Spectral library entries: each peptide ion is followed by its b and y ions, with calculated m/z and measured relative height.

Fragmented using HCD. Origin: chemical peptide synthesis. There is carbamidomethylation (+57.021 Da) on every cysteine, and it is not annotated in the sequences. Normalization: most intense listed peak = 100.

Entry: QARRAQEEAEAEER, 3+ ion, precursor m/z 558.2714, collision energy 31
mz=962.406, rel=3, ann=y8
mz=833.364, rel=12, ann=y7
mz=749.848, rel=26, ann=b13++
mz=704.321, rel=14, ann=y6
mz=685.326, rel=100, ann=b12++
mz=633.284, rel=11, ann=y5
mz=620.805, rel=14, ann=b11++
mz=585.286, rel=24, ann=b10++
mz=504.241, rel=16, ann=y4
mz=485.247, rel=14, ann=b8++
mz=433.204, rel=4, ann=y3
mz=420.725, rel=10, ann=b7++
mz=304.162, rel=69, ann=y2
mz=256.656, rel=2, ann=b4++
mz=175.119, rel=26, ann=y1

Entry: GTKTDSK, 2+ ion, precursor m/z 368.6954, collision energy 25
mz=590.278, rel=19, ann=b6
mz=578.314, rel=32, ann=y5
mz=503.246, rel=56, ann=b5
mz=450.219, rel=35, ann=y4
mz=388.219, rel=4, ann=b4
mz=349.172, rel=6, ann=y3
mz=340.185, rel=12, ann=y6++
mz=289.661, rel=12, ann=y5++
mz=287.171, rel=4, ann=b3
mz=234.145, rel=100, ann=y2
mz=159.076, rel=11, ann=b2
mz=147.113, rel=48, ann=y1

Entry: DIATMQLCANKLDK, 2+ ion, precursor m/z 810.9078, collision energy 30
mz=1474.703, rel=10, ann=b13
mz=1392.697, rel=25, ann=y12
mz=1359.676, rel=8, ann=b12
mz=1321.660, rel=37, ann=y11
mz=1246.592, rel=9, ann=b11
mz=1220.613, rel=54, ann=y10
mz=1089.572, rel=56, ann=y9
mz=1004.454, rel=3, ann=b9
mz=961.514, rel=74, ann=y8
mz=848.429, rel=75, ann=y7
mz=773.386, rel=12, ann=b7
mz=753.394, rel=10, ann=y13++
mz=696.852, rel=69, ann=y12++
mz=688.399, rel=30, ann=y6
mz=680.342, rel=1, ann=b12++
mz=661.334, rel=51, ann=y11++
mz=660.302, rel=12, ann=b6
mz=623.800, rel=2, ann=b11++
mz=617.362, rel=19, ann=y5
mz=610.810, rel=27, ann=y10++
mz=545.290, rel=13, ann=y9++
mz=532.244, rel=9, ann=b5
mz=503.319, rel=15, ann=y4
mz=481.260, rel=2, ann=y8++
mz=401.203, rel=51, ann=b4
mz=375.224, rel=21, ann=y3
mz=300.155, rel=57, ann=b3
mz=262.140, rel=38, ann=y2
mz=229.118, rel=100, ann=b2
mz=147.113, rel=23, ann=y1

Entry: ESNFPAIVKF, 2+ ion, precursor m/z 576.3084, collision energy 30
mz=1022.567, rel=2, ann=y9
mz=935.535, rel=11, ann=y8
mz=821.492, rel=14, ann=y7
mz=759.367, rel=3, ann=b7
mz=674.424, rel=100, ann=y6
mz=577.371, rel=10, ann=y5
mz=506.334, rel=8, ann=y4
mz=478.193, rel=5, ann=b4
mz=411.250, rel=4, ann=y7++
mz=393.250, rel=20, ann=y3
mz=337.715, rel=18, ann=y6++
mz=331.125, rel=13, ann=b3
mz=294.181, rel=45, ann=y2
mz=217.082, rel=7, ann=b2
mz=166.086, rel=5, ann=y1

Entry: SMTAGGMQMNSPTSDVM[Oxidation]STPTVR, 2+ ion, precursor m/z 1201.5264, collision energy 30
mz=1638.746, rel=11, ann=y15
mz=1507.706, rel=21, ann=y14
mz=1393.663, rel=21, ann=y13
mz=1306.631, rel=60, ann=y12
mz=1108.530, rel=11, ann=y10
mz=1096.422, rel=7, ann=b11
mz=1021.498, rel=14, ann=y9
mz=906.471, rel=15, ann=y8
mz=895.347, rel=4, ann=b9
mz=807.403, rel=19, ann=y7
mz=764.307, rel=11, ann=b8
mz=660.367, rel=27, ann=y6
mz=636.248, rel=6, ann=b7
mz=573.336, rel=16, ann=y5
mz=505.208, rel=7, ann=b6
mz=472.288, rel=100, ann=y4
mz=320.127, rel=7, ann=b3
mz=274.187, rel=4, ann=y2
mz=219.080, rel=4, ann=b2
mz=175.119, rel=17, ann=y1

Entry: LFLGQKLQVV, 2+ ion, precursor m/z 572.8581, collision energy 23
mz=1031.625, rel=4, ann=y9
mz=1027.630, rel=17, ann=b9
mz=928.561, rel=61, ann=b8
mz=884.556, rel=100, ann=y8
mz=800.503, rel=9, ann=b7
mz=771.472, rel=61, ann=y7
mz=714.451, rel=9, ann=y6
mz=586.392, rel=9, ann=y5
mz=559.324, rel=9, ann=b5
mz=516.316, rel=9, ann=y9++
mz=514.319, rel=30, ann=b9++
mz=464.784, rel=30, ann=b8++
mz=442.782, rel=22, ann=y8++
mz=374.244, rel=17, ann=b3
mz=261.160, rel=83, ann=b2
mz=217.155, rel=30, ann=y2
mz=118.086, rel=9, ann=y1

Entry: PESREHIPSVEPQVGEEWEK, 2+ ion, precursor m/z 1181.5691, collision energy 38
mz=1513.717, rel=14, ann=y13
mz=1486.729, rel=5, ann=b13
mz=1261.617, rel=66, ann=b11
mz=1132.575, rel=16, ann=b10
mz=1101.521, rel=50, ann=y9
mz=1033.506, rel=5, ann=b9
mz=950.955, rel=15, ann=b17++
mz=886.434, rel=5, ann=b16++
mz=876.410, rel=17, ann=y7
mz=849.421, rel=100, ann=b7
mz=777.341, rel=36, ann=y6
mz=743.868, rel=14, ann=b13++
mz=736.337, rel=57, ann=b6
mz=720.320, rel=13, ann=y5
mz=631.312, rel=13, ann=b11++
mz=599.278, rel=8, ann=b5
mz=591.277, rel=17, ann=y4
mz=470.236, rel=14, ann=b4
mz=462.235, rel=33, ann=y3
mz=276.155, rel=15, ann=y2
mz=227.103, rel=5, ann=b2
mz=147.113, rel=5, ann=y1

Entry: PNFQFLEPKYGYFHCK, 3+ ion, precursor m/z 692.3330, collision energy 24
mz=989.469, rel=67, ann=y15++
mz=974.419, rel=33, ann=y7
mz=932.448, rel=83, ann=y14++
mz=876.425, rel=17, ann=b7
mz=858.914, rel=33, ann=y13++
mz=811.356, rel=17, ann=y6
mz=794.884, rel=33, ann=y12++
mz=721.350, rel=17, ann=y11++
mz=664.808, rel=17, ann=y10++
mz=634.298, rel=17, ann=b5
mz=600.287, rel=100, ann=y9++
mz=359.171, rel=17, ann=b3
mz=212.103, rel=67, ann=b2

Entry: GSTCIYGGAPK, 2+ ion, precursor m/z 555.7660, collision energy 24
mz=966.471, rel=15, ann=y9
mz=964.419, rel=1, ann=b10
mz=867.367, rel=8, ann=b9
mz=865.424, rel=49, ann=y8
mz=796.329, rel=1, ann=b8
mz=705.393, rel=60, ann=y7
mz=682.286, rel=4, ann=b6
mz=592.309, rel=100, ann=y6
mz=527.255, rel=6, ann=y10++
mz=519.223, rel=10, ann=b5
mz=483.739, rel=59, ann=y9++
mz=433.215, rel=23, ann=y8++
mz=429.246, rel=33, ann=y5
mz=406.139, rel=10, ann=b4
mz=372.224, rel=6, ann=y4
mz=315.203, rel=5, ann=y3
mz=244.166, rel=33, ann=y2
mz=147.113, rel=3, ann=y1
mz=145.061, rel=5, ann=b2

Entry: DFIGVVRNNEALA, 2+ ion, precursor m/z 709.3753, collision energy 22
mz=1215.612, rel=52, ann=b11
mz=1155.648, rel=3, ann=y11
mz=1144.575, rel=11, ann=b10
mz=1042.564, rel=26, ann=y10
mz=1015.532, rel=3, ann=b9
mz=985.543, rel=4, ann=y9
mz=901.489, rel=2, ann=b8
mz=886.474, rel=20, ann=y8
mz=787.406, rel=13, ann=y7
mz=664.852, rel=36, ann=b12++
mz=631.345, rel=5, ann=b6
mz=608.309, rel=100, ann=b11++
mz=578.328, rel=11, ann=y11++
mz=572.791, rel=39, ann=b10++
mz=532.277, rel=17, ann=b5
mz=508.270, rel=2, ann=b9++
mz=433.208, rel=13, ann=b4
mz=403.219, rel=1, ann=y4
mz=376.187, rel=16, ann=b3
mz=274.176, rel=7, ann=y3
mz=263.103, rel=31, ann=b2
mz=203.139, rel=40, ann=y2

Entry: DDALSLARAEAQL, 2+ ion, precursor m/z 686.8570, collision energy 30
mz=1241.612, rel=8, ann=b12
mz=1113.553, rel=25, ann=b11
mz=1071.616, rel=15, ann=y10
mz=1042.516, rel=30, ann=b10
mz=958.532, rel=83, ann=y9
mz=913.474, rel=6, ann=b9
mz=871.500, rel=23, ann=y8
mz=842.437, rel=7, ann=b8
mz=758.416, rel=33, ann=y7
mz=687.378, rel=39, ann=y6
mz=615.298, rel=2, ann=b6
mz=521.762, rel=3, ann=b10++
mz=502.214, rel=9, ann=b5
mz=457.241, rel=3, ann=b9++
mz=415.182, rel=15, ann=b4
mz=331.198, rel=5, ann=y3
mz=302.098, rel=100, ann=b3
mz=260.160, rel=9, ann=y2
mz=231.061, rel=44, ann=b2
mz=132.102, rel=13, ann=y1

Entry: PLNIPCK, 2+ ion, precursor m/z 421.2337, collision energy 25
mz=744.407, rel=50, ann=y6
mz=695.354, rel=3, ann=b6
mz=631.323, rel=82, ann=y5
mz=535.324, rel=3, ann=b5
mz=517.280, rel=15, ann=y4
mz=438.271, rel=13, ann=b4
mz=404.196, rel=100, ann=y3
mz=372.707, rel=1, ann=y6++
mz=325.187, rel=30, ann=b3
mz=307.143, rel=7, ann=y2
mz=211.144, rel=33, ann=b2
mz=147.113, rel=7, ann=y1

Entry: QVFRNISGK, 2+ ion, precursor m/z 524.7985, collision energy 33
mz=920.531, rel=35, ann=y8
mz=902.484, rel=35, ann=b8
mz=845.463, rel=32, ann=b7
mz=821.463, rel=100, ann=y7
mz=758.431, rel=25, ann=b6
mz=674.394, rel=18, ann=y6
mz=645.347, rel=26, ann=b5
mz=531.304, rel=7, ann=b4
mz=518.293, rel=7, ann=y5
mz=460.769, rel=9, ann=y8++
mz=451.746, rel=19, ann=b8++
mz=411.235, rel=6, ann=y7++
mz=404.250, rel=7, ann=y4
mz=375.203, rel=3, ann=b3
mz=291.166, rel=64, ann=y3
mz=228.134, rel=14, ann=b2
mz=204.134, rel=71, ann=y2
mz=147.113, rel=90, ann=y1